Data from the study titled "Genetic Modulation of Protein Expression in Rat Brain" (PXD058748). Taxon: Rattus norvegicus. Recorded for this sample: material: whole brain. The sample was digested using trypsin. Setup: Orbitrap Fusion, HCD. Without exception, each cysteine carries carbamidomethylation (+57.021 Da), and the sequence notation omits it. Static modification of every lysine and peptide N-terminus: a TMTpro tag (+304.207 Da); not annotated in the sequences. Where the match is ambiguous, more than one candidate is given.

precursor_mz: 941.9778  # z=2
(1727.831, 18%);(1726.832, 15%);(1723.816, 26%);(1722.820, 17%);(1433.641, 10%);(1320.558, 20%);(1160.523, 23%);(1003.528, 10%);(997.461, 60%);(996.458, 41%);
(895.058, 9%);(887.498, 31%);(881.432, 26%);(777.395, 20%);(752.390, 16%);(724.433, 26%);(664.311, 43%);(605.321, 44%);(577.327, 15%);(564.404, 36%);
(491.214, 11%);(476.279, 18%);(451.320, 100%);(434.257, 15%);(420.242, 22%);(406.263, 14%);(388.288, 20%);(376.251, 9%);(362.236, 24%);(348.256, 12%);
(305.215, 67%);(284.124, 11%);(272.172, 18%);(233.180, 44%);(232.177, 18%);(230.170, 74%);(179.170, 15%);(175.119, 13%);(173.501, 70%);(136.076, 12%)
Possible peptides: {"GNEFEDYCLK": "99%"}
Chemical formula: C71[13C]14H129N15[15N]4O26S; Monoisotopic mass: 1881.9428 Da; Mass error: -0.9 ppm; Share of listed intensity explained: 42%; From protein: Probable ATP-dependent RNA helicase DDX6 (Ddx6, D3ZD73); Position in protein: 95-104; Protein's organism: Rattus norvegicus; Measured neutral mass: 1881.941 Da
Marked peaks: 451.320 (y1 +K); 564.404 (y2 +L); 724.433 (y3 +C); 887.498 (y4 +Y); 362.236 (b1 +G); 476.279 (b2 +N); 605.321 (b3 +E); 752.390 (b4 +F); 881.432 (b5 +E); 996.458 (b6 +D); 577.327 (a3); 136.076 (immonium Y); 305.215 (intact tag)